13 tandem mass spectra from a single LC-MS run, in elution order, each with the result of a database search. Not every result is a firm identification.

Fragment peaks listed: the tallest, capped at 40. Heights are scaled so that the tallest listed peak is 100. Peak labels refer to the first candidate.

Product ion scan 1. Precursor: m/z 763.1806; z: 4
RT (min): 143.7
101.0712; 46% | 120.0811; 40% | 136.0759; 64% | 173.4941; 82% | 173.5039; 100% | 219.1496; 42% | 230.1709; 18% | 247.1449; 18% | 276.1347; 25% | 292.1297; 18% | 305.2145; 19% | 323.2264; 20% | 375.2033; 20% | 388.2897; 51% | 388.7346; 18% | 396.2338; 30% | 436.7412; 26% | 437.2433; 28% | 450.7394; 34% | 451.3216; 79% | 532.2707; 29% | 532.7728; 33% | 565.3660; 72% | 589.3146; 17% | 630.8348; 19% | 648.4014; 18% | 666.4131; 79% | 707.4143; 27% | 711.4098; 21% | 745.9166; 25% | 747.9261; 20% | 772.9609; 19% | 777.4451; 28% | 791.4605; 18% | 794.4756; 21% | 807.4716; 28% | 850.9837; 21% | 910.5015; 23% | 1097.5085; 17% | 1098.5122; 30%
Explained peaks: y1 at 451.32, y3 at 666.41, y2 at 565.37, imm(Y) at 136.08, imm(Q) at 101.07, a2 at 219.15, imm(F) at 120.08, y4-17 at 777.45, y4 at 794.48, b10^2 at 747.93, b3 at 375.20, whole tag at 305.21, b2 at 247.14, y4-18^2 at 388.73, y3-18 at 648.40
Proposed peptides:
  VFQPLPHENK(tmtpro)PLTLSSYQTNK(tmtpro) 0.90
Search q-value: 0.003
Protein: Cystatin-B (Cstb, Q62426)
Residues: 69-89
Stretches of unproven order: V1-F2, P4-K10, P11-Y17

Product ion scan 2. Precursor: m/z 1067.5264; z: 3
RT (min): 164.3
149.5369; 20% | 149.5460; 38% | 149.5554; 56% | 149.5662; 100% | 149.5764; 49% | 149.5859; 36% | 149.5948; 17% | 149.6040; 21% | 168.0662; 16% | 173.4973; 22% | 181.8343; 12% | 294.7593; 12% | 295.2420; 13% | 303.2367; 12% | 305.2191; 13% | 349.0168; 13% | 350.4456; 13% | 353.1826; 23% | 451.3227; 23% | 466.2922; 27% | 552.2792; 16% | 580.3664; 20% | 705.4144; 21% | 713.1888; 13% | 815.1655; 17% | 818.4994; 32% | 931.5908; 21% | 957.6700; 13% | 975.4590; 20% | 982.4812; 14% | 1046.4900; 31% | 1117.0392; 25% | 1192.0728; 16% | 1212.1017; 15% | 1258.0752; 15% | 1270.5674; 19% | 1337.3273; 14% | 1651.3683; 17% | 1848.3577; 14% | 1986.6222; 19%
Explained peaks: b5 at 818.50, y9 at 1046.49, b4 at 705.41, b6 at 931.59, y8 at 975.46, y11 at 1270.57, y22^2 at 1192.07, whole tag at 305.22
Proposed peptides:
  (tmtpro)-SIEALLEAGQAQDTQASHAEANQQ(deam)QTR 0.15
  (tmtpro)-SIEALLEAGQAQDTQASHAEANQ(deam)QQTR 0.15
  (tmtpro)-SIEALLEAGQAQDTQASHAEANQQQ(deam)TR 0.15
  (tmtpro)-SIEALLEAGQAQDTQASHAEAN(deam)QQQTR 0.15
The doubt is over which residue is modified.

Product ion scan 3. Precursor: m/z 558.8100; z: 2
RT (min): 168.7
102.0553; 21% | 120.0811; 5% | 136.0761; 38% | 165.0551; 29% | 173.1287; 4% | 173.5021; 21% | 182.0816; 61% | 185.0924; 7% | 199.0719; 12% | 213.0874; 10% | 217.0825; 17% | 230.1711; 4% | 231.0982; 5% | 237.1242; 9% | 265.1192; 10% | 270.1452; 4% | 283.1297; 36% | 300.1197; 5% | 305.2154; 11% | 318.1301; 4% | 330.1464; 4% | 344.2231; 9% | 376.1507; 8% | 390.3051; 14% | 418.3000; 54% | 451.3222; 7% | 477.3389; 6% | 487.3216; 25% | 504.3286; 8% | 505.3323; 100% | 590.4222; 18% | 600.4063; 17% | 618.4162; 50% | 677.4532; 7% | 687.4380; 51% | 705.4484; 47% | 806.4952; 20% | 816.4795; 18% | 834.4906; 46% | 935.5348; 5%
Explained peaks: b2 at 505.33, y1 at 182.08, b1 at 418.30, b4-18 at 687.44, b3 at 618.42, b4 at 705.45, b5 at 834.49, imm(Y) at 136.08, y2 at 283.13, b2-18 at 487.32, imm(E) at 102.06, a5 at 806.50, b5-18 at 816.48, a3 at 590.42, b3-18 at 600.41, int. SE at 217.08, a1 at 390.31, int. SE-18 at 199.07, whole tag at 305.22, int. ET-18 at 213.09, y2-18 at 265.12, a4 at 677.45, a2 at 477.34, int. ET at 231.10, b6 at 935.53, int. SET-18 at 300.12, int. SET at 318.13
Proposed peptides:
  (tmtpro)-LSISETY 0.99
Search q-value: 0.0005
Protein: Alpha-1-antiproteinase (SERPINA1, P34955)
Residues: 313-319
Stretches of unproven order: none

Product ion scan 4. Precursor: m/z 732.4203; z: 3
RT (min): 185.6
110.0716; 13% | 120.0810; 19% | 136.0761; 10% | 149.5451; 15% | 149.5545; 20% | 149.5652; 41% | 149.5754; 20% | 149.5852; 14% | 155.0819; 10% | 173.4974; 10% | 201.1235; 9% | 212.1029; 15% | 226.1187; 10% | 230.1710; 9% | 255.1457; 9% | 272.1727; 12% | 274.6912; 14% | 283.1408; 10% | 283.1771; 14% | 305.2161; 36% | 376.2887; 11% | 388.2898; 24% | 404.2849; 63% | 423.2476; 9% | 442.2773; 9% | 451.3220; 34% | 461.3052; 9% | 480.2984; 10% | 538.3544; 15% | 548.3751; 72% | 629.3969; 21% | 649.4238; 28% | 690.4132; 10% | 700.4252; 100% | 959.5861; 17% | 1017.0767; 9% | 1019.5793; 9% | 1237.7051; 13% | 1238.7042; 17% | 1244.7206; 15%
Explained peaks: y2 at 548.38, b1 at 404.28, whole tag at 305.22, y1 at 451.32, y3 at 649.42, b3 at 629.40, imm(F) at 120.08, y7 at 959.59, int. PGG at 212.10, y2^2 at 274.69, a1 at 376.29, y7^2 at 480.30, b7 at 1019.58
Proposed peptides:
  (tmtpro)-VPQFSVGESPGGVTPK(tmtpro) as its M+1 isotope 0.90
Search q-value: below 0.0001
Protein: G2 and S phase-expressed protein 1 (Gtse1, Q8R080)
Residues: 452-467
Stretches of unproven order: P2-Q3, F4-G7, E8-S9, P10-V13

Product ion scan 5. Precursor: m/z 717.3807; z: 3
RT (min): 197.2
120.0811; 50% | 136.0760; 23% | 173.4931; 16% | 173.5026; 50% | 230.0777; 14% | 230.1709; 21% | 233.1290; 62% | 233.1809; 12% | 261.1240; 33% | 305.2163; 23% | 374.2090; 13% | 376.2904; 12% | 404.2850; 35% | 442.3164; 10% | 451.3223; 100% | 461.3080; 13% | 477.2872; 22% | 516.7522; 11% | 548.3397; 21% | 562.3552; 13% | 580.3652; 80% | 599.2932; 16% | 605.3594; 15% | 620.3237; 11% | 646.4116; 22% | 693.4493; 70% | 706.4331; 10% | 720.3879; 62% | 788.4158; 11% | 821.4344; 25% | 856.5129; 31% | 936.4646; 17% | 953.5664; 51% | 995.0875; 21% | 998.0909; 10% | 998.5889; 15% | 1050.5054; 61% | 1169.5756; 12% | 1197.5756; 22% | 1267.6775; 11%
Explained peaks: y1 at 451.32, y2 at 580.37, y3 at 693.45, int. PY-28 at 233.13, b5 at 720.39, b8 at 1050.51, y5 at 953.57, imm(F) at 120.08, b1 at 404.29, int. PY at 261.12, y4 at 856.51, b6 at 821.43, imm(Y) at 136.08, whole tag at 305.22, y5^2 at 477.29, b9 at 1197.58, b3 at 548.34, b7 at 936.46, b4 at 605.36, int. N(deam)N at 230.08, b2 at 461.31, int. PYL at 374.21, y2-18 at 562.36, a1 at 376.29, a9 at 1169.58
Proposed peptides:
  (tmtpro)-VGSGDTN(deam)NFPYLEK(tmtpro) 0.95
  (tmtpro)-VGSGDTNN(deam)FPYLEK(tmtpro) 0.05
The doubt is over which residue is modified.
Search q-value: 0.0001
Protein: N-acetylneuraminate-9-phosphate synthase (Nans, Q99J77)
Residues: 132-145
Stretches of unproven order: none

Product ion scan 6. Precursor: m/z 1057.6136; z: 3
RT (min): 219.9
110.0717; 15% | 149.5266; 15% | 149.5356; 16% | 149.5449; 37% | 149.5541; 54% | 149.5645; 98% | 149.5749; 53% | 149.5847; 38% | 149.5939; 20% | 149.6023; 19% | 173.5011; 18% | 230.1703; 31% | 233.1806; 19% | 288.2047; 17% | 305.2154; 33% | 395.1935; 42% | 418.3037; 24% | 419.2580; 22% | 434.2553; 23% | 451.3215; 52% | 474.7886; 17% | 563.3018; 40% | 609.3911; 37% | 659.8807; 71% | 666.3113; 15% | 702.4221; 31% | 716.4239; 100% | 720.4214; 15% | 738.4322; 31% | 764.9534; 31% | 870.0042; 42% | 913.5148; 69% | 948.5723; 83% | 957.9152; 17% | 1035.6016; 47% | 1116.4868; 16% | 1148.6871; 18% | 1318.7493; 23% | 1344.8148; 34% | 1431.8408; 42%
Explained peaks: b7^2 at 716.42, y6 at 948.57, b6^2 at 659.88, b11^2 at 913.51, y1 at 451.32, y7 at 1035.60, int. PPAE at 395.19, b7 at 1431.84, y14^2 at 870.00, b2 at 563.30, y3 at 609.39, y10 at 1344.81, whole tag at 305.22, y4 at 738.43, b8^2 at 764.95, b6 at 1318.75, b1 at 434.26, y8 at 1148.69, y6^2 at 474.79, y4-18 at 720.42
Proposed peptides:
  (tmtpro)-EEPPK(tmtpro)ELPPAEPVLSPLEGTK(tmtpro) as its M+1 isotope 0.99
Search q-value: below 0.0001
Protein: Polymerase delta-interacting protein 3 (Poldip3, Q8BG81)
Residues: 261-281
Stretches of unproven order: P3-E6, P9-E11, P12-V13, P16-L17, G19-T20

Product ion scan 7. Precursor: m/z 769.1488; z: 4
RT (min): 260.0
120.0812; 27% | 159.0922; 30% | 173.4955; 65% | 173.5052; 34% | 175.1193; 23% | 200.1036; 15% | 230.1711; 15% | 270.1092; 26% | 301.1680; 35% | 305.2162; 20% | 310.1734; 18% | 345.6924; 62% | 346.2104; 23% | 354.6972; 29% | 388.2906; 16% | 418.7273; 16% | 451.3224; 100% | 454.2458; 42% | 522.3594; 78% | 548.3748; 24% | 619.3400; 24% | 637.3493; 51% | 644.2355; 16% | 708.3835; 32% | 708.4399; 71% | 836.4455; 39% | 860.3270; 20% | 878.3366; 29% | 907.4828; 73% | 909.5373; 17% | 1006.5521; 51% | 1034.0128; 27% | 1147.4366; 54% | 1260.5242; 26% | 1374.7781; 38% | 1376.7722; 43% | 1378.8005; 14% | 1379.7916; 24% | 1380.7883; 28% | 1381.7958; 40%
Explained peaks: y1 at 451.32, y2 at 522.36, b7 at 907.48, y3 at 708.44, b4 at 637.35, b8 at 1006.55, b6 at 836.45, b5 at 708.38, imm(W) at 159.09, imm(F) at 120.08, y16^2 at 1034.01, int. PGD at 270.11, b4-18 at 619.34, y3-17^2 at 346.21, whole tag at 305.22, int. PPSSC(cam)D at 644.24, int. AQ at 200.10
Proposed peptides:
  (tmtpro)-ASSSAQAVPPSSC(cam)DFSPGDLVWAK(tmtpro) as its M+1 isotope 0.90
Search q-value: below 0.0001
Protein: DNA mismatch repair protein Msh6 (Msh6, P54276)
Residues: 76-99
Stretches of unproven order: A1-S4, P9-V21

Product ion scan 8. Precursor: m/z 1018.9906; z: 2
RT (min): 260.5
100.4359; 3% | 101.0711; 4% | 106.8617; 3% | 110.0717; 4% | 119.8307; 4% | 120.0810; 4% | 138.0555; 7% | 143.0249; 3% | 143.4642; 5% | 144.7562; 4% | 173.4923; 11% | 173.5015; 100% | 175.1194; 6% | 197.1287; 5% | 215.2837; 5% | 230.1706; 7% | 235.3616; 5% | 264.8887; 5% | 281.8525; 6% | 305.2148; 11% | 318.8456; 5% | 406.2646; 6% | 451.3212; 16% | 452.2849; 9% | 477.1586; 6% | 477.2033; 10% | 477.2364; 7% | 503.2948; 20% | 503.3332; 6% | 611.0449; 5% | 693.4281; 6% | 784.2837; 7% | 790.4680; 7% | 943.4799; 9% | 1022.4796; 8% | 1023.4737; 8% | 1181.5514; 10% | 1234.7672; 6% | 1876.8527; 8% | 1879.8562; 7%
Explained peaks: y4 at 503.29, whole tag at 305.21, b1 at 452.28, b5 at 943.48, y8 at 1022.48, y1 at 175.12, imm(Q) at 101.07, imm(F) at 120.08
Proposed peptides:
  (tmtpro)-FC(cam)MISAPFC(cam)DSQLR as its M+1 isotope 0.85
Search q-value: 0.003
Protein: Condensin complex subunit 1 (Ncapd2, Q8K2Z4)
Residues: 1034-1047
Stretches of unproven order: C2-S5, P7-D10, S11-L13

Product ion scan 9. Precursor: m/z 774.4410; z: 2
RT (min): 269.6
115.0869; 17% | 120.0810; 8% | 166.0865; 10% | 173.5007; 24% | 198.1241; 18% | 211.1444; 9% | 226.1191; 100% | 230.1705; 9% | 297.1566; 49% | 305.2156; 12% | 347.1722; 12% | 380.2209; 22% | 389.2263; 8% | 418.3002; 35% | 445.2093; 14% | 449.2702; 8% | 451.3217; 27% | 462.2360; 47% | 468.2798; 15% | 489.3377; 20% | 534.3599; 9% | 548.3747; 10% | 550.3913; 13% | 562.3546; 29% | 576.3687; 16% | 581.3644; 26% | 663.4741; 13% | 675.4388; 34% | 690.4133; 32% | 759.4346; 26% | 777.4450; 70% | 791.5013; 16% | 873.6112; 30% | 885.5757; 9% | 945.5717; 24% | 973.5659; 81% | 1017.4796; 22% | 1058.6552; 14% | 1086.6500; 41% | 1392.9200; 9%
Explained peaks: int. PQ at 226.12, b7 at 973.57, b5 at 777.45, int. PQA at 297.16, y4 at 462.24, b8 at 1086.65, b1 at 418.30, b4 at 690.41, b5-18 at 759.43, a7 at 945.57, b2 at 489.34, int. PQ-28 at 198.12, b3 at 576.37, a8 at 1058.66, y4-17 at 445.21, whole tag at 305.22, y3-18 at 347.17, a3 at 548.37, y1 at 166.09, int. LP at 211.14, imm(F) at 120.08
Proposed peptides:
  (tmtpro)-LASNSPVLPQAF 0.99
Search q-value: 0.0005
Protein: 26S proteasome non-ATPase regulatory subunit 9 (Psmd9, Q9CR00)
Residues: 124-135
Stretches of unproven order: P6-V7, P9-A11

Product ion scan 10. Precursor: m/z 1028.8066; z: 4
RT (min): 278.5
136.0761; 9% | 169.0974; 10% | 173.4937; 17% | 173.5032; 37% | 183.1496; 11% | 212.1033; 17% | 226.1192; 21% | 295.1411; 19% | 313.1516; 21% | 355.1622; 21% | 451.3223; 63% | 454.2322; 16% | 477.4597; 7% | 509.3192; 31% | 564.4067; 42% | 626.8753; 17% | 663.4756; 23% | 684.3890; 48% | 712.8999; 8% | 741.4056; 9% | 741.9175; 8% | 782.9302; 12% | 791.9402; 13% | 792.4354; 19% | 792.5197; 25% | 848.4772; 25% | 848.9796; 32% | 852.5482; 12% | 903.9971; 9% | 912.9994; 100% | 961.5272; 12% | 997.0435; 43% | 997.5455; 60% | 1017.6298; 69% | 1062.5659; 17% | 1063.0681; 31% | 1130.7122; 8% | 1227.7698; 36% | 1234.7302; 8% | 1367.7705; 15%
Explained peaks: b12^2 at 913.00, y6 at 1017.63, y1 at 451.32, b14^2 isotope at 997.55, b7^2 at 684.39, b14^2 at 997.04, y2 at 564.41, y8 at 1227.77, b11^2 isotope at 848.98, y6^2 at 509.32, b15^2 isotope at 1063.07, y4 at 792.52, b11^2 at 848.48, y3 at 663.48, int. PNT at 313.15, int. PQ at 226.12, int. PQE at 355.16, int. PNT-18 at 295.14, b10^2 isotope at 792.44, b15^2 at 1062.57, b6^2 at 626.88, int. PN at 212.10, int. PQEV at 454.23, b7 at 1367.77, b10^2 at 791.94, b13^2 at 961.53, b2 at 852.55, b10-18^2 at 782.93, int. PA at 169.10, b9^2 at 741.41, imm(Y) at 136.08, b12-18^2 at 904.00, y7 at 1130.71, b6-18 at 1234.73, b8^2 at 712.90
Proposed peptides:
  (tmtpro)-K(tmtpro)DEGLTN(deam)GGTLEPAMPNTYGVEPLPQEVLK(tmtpro) as its M+1 isotope 0.90
Protein: DNA replication licensing factor MCM2 (Mcm2, P97310)
Residues: 692-721
Stretches of unproven order: K1-D2, E3-T6, P16-E22, P25-Q26

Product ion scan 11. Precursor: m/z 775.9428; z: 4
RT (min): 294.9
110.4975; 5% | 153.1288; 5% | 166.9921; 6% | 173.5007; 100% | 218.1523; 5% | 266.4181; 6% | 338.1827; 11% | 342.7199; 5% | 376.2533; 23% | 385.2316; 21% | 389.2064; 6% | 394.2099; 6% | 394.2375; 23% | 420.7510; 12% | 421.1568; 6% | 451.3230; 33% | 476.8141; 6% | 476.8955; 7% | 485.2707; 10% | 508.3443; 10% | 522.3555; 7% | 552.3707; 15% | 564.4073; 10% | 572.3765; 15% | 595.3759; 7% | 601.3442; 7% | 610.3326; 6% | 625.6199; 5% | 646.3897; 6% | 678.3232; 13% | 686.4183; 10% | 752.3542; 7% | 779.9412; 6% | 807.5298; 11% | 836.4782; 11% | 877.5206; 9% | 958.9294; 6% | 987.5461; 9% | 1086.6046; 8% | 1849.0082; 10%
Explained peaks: y1 at 451.32, b1 at 376.25, b3 at 572.38, y12^2 at 836.48, y5 at 807.53, b4 at 686.42, y2 at 564.41, b7 at 987.55, y11^2 at 779.94
Proposed peptides:
  (tmtpro)-APVNTAELTNLLMQQNHIGSVIK(tmtpro) as its M+1 isotope 0.85
  (tmtpro)-APVNTAELTN(deam)LLMQQNHIGSVIK(tmtpro) 0.05
The extra dalton could be deamidation or an isotope peak.
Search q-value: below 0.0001
Protein: BRCA2 and CDKN1A-interacting protein (Bccip, Q9CWI3)
Residues: 87-109
Stretches of unproven order: P2-V3, T5-E7, L8-L11, M13-I18, G19-V21

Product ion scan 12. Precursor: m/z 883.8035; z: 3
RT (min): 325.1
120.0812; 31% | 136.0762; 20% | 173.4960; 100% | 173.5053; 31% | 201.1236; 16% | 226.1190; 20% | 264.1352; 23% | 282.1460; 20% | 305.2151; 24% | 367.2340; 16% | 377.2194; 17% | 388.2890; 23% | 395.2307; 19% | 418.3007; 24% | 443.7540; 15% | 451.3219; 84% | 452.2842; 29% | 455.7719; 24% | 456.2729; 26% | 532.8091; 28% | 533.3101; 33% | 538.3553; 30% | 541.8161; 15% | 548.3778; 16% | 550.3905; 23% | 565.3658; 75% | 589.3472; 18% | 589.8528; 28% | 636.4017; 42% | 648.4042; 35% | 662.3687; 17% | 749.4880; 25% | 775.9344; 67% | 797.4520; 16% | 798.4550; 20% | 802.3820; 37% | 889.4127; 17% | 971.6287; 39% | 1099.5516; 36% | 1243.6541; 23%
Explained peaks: y1 at 451.32, y2 at 565.37, y11^2 at 775.93, y3 at 636.40, b10 at 1099.55, imm(F) at 120.08, y4 at 749.49, whole tag at 305.22, int. PPS-18 at 264.14, int. PPS at 282.15, int. LPPS at 395.23, b8 at 889.41, b2 at 201.12
Proposed peptides:
  SLIEQC(cam)SAPLPPSIFMELANK(tmtpro) 0.90
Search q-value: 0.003
Protein: Farnesyl pyrophosphate synthase (Fdps, Q920E5)
Residues: 327-347
Stretches of unproven order: S1-L2, I3-A8, P9-L10, P11-E17

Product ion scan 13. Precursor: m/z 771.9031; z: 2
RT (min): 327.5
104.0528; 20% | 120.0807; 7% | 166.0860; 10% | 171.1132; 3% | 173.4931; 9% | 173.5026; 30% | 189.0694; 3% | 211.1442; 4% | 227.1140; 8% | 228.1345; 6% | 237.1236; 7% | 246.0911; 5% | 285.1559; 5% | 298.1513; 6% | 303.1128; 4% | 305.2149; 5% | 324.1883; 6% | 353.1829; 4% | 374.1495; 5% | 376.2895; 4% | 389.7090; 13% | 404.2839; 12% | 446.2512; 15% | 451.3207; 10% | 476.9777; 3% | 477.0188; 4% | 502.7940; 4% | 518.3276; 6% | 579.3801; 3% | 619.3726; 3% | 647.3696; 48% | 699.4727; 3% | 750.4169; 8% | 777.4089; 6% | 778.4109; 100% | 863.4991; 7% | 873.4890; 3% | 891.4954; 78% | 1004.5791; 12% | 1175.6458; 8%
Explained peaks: b4 at 778.41, b5 at 891.50, b3 at 647.37, imm(M) at 104.05, b6 at 1004.58, b1 at 404.28, y1 at 166.09, b9 at 1175.65, a4 at 750.42, a5 at 863.50, imm(F) at 120.08, y2 at 237.12, int. IGG at 228.13, b2 at 518.33, int. IGGG at 285.16, int. GGM at 246.09, whole tag at 305.21, int. GGGM at 303.11, a1 at 376.29, b5-18 at 873.49, a3 at 619.37, int. GM at 189.07, int. IG at 171.11
Proposed peptides:
  (tmtpro)-VNEMIIGGGMAF 0.99
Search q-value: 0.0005
Protein: Phosphoglycerate kinase 1 (Pgk1, P09411)
Residues: 231-242
Stretches of unproven order: none

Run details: The material is from Mus musculus. Peptides were generated by digestion with trypsin. For these measurements the instrument was Orbitrap Fusion and fragmentation was done by HCD.